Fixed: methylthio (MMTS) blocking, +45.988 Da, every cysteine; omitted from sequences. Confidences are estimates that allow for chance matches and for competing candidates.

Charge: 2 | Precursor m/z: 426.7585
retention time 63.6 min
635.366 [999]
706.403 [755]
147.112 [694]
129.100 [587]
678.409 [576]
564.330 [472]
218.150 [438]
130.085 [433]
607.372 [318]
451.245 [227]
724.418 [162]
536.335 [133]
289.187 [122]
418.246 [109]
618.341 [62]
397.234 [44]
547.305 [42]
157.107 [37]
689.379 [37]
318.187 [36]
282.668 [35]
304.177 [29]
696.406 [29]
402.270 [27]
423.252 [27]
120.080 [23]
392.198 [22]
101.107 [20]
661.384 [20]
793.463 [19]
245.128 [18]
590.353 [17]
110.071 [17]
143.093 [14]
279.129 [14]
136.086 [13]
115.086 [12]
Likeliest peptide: RFFLAAK
Probability: 0.99
Formula: C42H65N11O8
Theoretical neutral mass: 851.5018 Da
Precursor mass error: +0.8 ppm
Matched intensity: 85%
Bonds covered: 6 of 6
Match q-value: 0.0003
Protein match: Sushi domain-containing protein (HPBE_LOCUS1973, A0A183F730)
Species: Heligmosomoides polygyrus
Measured neutral mass: 851.502 Da
Fragment annotation: 635.366: b(5); 706.403: b(6); 147.112: y(1); 678.409: a(6); 564.330: b(4); 218.150: y(2); 130.085: y(1)-NH3; 607.372: a(5); 451.245: b(3); 536.335: a(4); 289.187: y(3); 418.246: precursor-NH3^2+; 618.341: b(5)-NH3; 547.305: b(4)-NH3; 689.379: b(6)-NH3; 318.187: b(5)^2+; 282.668: b(4)^2+; 304.177: b(2); 696.406: y(6); 402.270: y(4); 423.252: a(3); 120.080: F immonium; 101.107: K immonium

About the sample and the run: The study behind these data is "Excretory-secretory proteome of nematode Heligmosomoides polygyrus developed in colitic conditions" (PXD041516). Taxon: Heligmosomoides polygyrus bakeri. The sample: material: excretory-secretory products; time: L4 stage (6 days post infection). Digestion was done with trypsin. The measurements were made on LTQ Orbitrap Elite.